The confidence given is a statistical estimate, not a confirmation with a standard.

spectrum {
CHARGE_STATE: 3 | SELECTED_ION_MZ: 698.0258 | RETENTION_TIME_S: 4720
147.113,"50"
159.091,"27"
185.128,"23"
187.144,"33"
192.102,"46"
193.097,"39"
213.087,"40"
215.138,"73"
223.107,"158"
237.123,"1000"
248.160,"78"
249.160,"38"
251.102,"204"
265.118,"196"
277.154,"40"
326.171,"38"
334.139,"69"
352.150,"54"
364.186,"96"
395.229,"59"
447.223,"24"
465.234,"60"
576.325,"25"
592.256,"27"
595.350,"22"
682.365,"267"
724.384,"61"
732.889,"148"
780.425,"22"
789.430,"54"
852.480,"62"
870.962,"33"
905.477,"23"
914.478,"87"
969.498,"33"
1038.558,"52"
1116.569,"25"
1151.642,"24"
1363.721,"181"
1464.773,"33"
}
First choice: TYSYLTPDLWKETVFTK (99%)
Modifications: none
Calculated mass: 2091.0565 Da
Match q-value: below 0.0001
Source protein: Small ribosomal subunit protein uS5 (RPS2, P15880)
Protein's organism: Homo sapiens
Measured neutral mass: 2091.056 Da
Matched peaks:
147.113 → y1
159.091 → Imm-W
187.144 → internal-LT-CO
213.087 → internal-PD
215.138 → internal-LT
223.107 → internal-YS-CO
237.123 → a2
248.160 → y2
249.160 → internal-YL-CO
251.102 → internal-YS
265.118 → b2
277.154 → internal-YL
326.171 → internal-PDL
334.139 → b3-H2O
352.150 → b3
364.186 → internal-SYL
395.229 → y3
465.234 → internal-SYLT
576.325 → y9²⁺
682.365 → y11²⁺
724.384 → y6
732.889 → y12²⁺
780.425 → y13-H2O²⁺
789.430 → y13²⁺
852.480 → y7
870.962 → y14²⁺
905.477 → y15-H2O²⁺
914.478 → y15²⁺
1038.558 → y8
1151.642 → y9
1363.721 → y11
1464.773 → y12

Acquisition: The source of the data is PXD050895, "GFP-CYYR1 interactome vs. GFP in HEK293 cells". Organism of origin: Homo sapiens. The sample: strain: HEK293; material: cell lysate; extract: GFP-Trap affinity pull-down. Proteins were subjected to digestion with trypsin. Fragmentation by HCD; spectra measured on Q Exactive HF-X.